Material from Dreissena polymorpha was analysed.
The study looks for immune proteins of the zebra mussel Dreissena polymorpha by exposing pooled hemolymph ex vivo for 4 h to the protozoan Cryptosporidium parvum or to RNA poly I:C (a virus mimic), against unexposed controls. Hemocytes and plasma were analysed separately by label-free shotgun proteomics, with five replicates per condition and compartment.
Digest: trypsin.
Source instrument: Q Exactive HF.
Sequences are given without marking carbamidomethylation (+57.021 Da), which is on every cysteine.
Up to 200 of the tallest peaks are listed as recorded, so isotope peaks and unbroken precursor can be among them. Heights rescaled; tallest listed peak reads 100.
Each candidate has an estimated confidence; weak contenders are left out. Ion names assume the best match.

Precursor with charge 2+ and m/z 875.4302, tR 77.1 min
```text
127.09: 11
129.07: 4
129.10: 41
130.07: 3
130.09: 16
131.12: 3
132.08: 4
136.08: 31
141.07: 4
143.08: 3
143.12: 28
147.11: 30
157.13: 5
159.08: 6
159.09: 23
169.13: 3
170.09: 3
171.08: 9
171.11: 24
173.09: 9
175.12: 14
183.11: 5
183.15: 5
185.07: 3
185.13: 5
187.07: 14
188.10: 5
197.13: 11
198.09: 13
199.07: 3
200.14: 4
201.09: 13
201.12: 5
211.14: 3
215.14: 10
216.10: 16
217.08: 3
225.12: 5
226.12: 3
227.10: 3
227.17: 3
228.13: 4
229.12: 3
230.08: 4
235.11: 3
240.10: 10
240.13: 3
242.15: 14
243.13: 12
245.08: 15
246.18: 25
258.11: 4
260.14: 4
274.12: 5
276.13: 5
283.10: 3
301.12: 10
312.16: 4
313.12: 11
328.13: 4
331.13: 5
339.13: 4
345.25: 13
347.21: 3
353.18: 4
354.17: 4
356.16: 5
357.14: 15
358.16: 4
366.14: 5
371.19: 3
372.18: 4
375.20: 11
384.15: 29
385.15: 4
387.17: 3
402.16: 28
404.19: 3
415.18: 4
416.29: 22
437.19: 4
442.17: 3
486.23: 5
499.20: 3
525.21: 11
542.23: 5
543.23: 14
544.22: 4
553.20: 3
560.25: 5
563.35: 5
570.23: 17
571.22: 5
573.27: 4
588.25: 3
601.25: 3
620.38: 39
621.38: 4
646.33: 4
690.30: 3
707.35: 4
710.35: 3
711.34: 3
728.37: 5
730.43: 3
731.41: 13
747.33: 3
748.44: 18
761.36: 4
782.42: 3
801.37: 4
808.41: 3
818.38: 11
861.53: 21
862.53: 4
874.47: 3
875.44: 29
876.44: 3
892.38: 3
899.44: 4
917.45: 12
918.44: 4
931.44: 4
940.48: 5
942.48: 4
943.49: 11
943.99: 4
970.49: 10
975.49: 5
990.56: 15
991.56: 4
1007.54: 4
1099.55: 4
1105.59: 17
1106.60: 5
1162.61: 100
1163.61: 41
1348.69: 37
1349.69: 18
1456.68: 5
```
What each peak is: y1-H2O 129.10 | y1-NH3 130.09 | AV-CO internal 143.12 | y1 147.11 | a2 159.08 | imm(W) 159.09 | AV internal 171.11 | b2 187.07 | NT-CO internal 188.10 | NT-H2O internal 198.09 | EL-CO internal 215.14 | NT internal 216.10 | DE-CO internal 217.08 | EL-H2O internal 225.12 | LQ internal 242.15 | EL internal 243.13 | DE internal 245.08 | y2 246.18 | GFA internal 276.13 | b3-H2O 283.10 | b3 301.12 | DNT-H2O internal 313.12 | DNT internal 331.13 | y3 345.25 | ELQ-H2O internal 353.18 | ELQ internal 371.19 | GFAV internal 375.20 | b4-H2O 384.15 | b4 402.16 | QGFA internal 404.19 | GDEL internal 415.18 | y4 416.29 | y5 563.35 | b5-H2O 570.23 | y6 620.38 | y6 isotope 621.38 | y7-NH3 731.41 | y7 748.44 | y9 990.56 | y9 isotope 991.56 | y10 1105.59 | y10 isotope 1106.60 | y11 1162.61 | y11 isotope 1163.61 | y12 1348.69 | y12 isotope 1349.69
Best match: ADNTWGDELQGFAVVK, 99%
Modifications: none
Chemical formula: C78H116N20O26
Bond coverage: 13 of 15
Species: Dreissena polymorpha